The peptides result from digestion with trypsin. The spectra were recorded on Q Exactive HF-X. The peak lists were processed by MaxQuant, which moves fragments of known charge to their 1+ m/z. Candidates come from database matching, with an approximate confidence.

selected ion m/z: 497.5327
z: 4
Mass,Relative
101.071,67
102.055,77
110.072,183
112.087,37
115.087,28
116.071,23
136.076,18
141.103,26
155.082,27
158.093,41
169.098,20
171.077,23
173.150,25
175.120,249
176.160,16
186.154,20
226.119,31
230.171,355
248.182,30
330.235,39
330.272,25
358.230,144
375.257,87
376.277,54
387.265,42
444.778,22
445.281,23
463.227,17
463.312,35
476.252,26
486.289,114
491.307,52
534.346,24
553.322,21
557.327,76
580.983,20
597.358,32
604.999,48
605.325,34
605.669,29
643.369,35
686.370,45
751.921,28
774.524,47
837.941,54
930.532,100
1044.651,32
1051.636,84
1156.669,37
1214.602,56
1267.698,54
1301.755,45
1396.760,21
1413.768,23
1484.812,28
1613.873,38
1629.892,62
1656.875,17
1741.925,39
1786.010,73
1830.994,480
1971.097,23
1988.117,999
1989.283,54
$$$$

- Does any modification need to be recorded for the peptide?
  Yes, report a TMT 6/10/11-plex tag on the N-terminus and a TMT 6/10/11-plex tag on K9.

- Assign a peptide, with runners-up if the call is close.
  1. (tmt)-QQAEQERDK(tmt)LQR (confidence 99%)

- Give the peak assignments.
  imm Q at 101.071; imm E at 102.055; imm R-NH3 at 112.087; y(1)-NH3+ at 158.093; y(1)+ at 175.120; tag ion at 230.171; a(1)+ at 330.235; b(1)+ at 358.230; y(4)++ at 387.265; y(5)++ at 444.778; y(5)++ isotope at 445.281; b(2)+ at 486.289; b(3)+ at 557.327; b(4)+ at 686.370; y(6)+ at 1044.651; y(7)-NH3+ at 1156.669; b(8)+ at 1214.602; y(8)+ at 1301.755; y(9)-NH3+ at 1413.768; y(10)-NH3+ at 1484.812; y(11)+ at 1629.892

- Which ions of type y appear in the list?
  y1, y4, y5, y6, y8 and y11.

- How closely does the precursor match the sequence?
  The calculated m/z comes out at 497.5326, for an error of +0.2 ppm.

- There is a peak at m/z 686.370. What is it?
  Ion: b(4)+. m/z: 686.370. Corresponds to the first 4 residues (QQAE), charge 1+.

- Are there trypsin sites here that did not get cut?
  After R7 and K9; 2 in total.